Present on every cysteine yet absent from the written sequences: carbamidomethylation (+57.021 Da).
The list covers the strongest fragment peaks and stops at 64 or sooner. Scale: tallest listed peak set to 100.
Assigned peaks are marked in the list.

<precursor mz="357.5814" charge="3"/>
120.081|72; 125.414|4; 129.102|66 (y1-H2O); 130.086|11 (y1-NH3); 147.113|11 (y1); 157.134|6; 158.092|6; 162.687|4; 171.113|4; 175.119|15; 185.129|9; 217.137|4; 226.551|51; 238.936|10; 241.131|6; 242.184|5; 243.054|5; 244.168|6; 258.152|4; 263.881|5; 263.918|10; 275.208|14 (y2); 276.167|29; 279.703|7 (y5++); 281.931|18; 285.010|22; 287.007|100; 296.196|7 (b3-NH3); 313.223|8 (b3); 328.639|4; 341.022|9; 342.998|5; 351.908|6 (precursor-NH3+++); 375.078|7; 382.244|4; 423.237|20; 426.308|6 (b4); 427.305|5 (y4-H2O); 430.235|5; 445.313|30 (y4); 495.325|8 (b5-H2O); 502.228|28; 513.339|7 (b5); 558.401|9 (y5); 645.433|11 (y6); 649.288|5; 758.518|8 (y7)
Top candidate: KALLSLGLKK 0.99
Formula: C50H95N13O12
Cleavages seen: 6 of 9
Observed mass: 1069.722 Da
Order taken from the database: K1-L3, G7-L8

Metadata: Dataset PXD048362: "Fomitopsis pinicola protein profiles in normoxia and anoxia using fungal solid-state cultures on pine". This sample is of Fomitopsis pinicola origin. Digestion protease: trypsin. The peptides were measured on Orbitrap Exploris 480.